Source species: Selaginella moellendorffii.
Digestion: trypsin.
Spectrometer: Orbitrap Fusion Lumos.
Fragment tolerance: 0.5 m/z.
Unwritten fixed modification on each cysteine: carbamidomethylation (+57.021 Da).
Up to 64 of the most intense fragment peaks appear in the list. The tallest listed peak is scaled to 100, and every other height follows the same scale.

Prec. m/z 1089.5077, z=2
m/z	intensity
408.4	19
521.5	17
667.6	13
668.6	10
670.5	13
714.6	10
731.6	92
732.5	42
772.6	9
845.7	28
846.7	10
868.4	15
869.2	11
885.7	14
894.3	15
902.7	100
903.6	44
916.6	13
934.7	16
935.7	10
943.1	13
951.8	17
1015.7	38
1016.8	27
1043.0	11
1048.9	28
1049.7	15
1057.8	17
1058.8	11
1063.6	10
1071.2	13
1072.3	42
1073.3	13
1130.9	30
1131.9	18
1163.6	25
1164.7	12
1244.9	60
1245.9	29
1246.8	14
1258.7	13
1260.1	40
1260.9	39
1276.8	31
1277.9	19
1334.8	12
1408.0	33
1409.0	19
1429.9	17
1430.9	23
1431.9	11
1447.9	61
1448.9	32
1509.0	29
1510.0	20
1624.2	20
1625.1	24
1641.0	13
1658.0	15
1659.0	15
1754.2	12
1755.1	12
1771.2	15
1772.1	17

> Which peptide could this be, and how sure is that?
IYDYDTYNDLGNPLLNM[+15.9949]K
Conf.: secure, 99%

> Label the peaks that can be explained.
408.4 is y3 | 521.5 is y4 | 670.5 is b5 | 714.6 is y6-NH3 | 731.6 is y6 | 732.5 is y6 M+1 | 845.7 is y7 | 846.7 is y7 M+1 | 885.7 is y8-NH3 | 894.3 is y15^2 | 902.7 is y8 | 903.6 is y8 M+1 | 916.6 is b7-H2O | 934.7 is b7 | 935.7 is b7 M+1 | 951.8 is y16^2 | 1015.7 is y9 | 1016.8 is y9 M+1 | 1130.9 is y10 | 1131.9 is y10 M+1 | 1163.6 is b9 | 1164.7 is b9 M+1 | 1244.9 is y11 | 1245.9 is y11 M+1 | 1258.7 is b10-H2O | 1276.8 is b10 | 1277.9 is b10 M+1 | 1408.0 is y12 | 1409.0 is y12 M+1 | 1429.9 is b12-H2O | 1430.9 is b12-NH3 | 1431.9 is b12-NH3 M+1 | 1447.9 is b12 | 1448.9 is b12 M+1 | 1509.0 is y13 | 1510.0 is y13 M+1 | 1641.0 is b14-NH3 | 1658.0 is b14 | 1659.0 is b14 M+1 | 1771.2 is b15 | 1772.1 is b15 M+1

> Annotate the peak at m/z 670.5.
m/z 670.5 is due to b5, that is, the first 5 residues (IYDYD), charge 1+.